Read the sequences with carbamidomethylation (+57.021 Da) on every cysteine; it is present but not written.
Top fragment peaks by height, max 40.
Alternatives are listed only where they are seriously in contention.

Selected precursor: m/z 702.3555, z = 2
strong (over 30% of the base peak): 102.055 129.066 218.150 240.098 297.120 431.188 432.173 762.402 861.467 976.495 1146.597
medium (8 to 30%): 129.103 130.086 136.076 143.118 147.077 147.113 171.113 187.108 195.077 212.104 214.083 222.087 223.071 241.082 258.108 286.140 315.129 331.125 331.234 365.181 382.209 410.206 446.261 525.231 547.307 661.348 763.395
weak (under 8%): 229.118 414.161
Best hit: EQGLDVTNTDIAK [99%]
PTMs: none; Molecular formula: C58H98N16O24; Share of listed intensity explained: 70%; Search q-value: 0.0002; Order not shown by the fragments: E1-Q2
Fragment matches:
- a1, 102.055
- y1-H2O, 129.103
- y1-NH3, 130.086
- internal-GL-CO, 143.118
- y1, 147.113
- internal-GL, 171.113
- y2, 218.150
- internal-LD, 229.118
- b2-H2O, 240.098
- b2-NH3, 241.082
- b2, 258.108
- internal-GLD, 286.140
- b3-H2O, 297.120
- b3, 315.129
- internal-NTD, 331.125
- y3, 331.234
- b4-H2O, 410.206
- internal-TNTD, 432.173
- y4, 446.261
- b5-H2O, 525.231
- y5, 547.307
- y6, 661.348
- y7, 762.402
- y8, 861.467
- y9, 976.495
- y11, 1146.597

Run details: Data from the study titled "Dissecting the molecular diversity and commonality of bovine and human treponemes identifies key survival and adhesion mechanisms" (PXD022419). The sample: organism: Treponema pedis; material: cell pellet. The peptides result from digestion with trypsin. What were the spectra measured on? Q Exactive.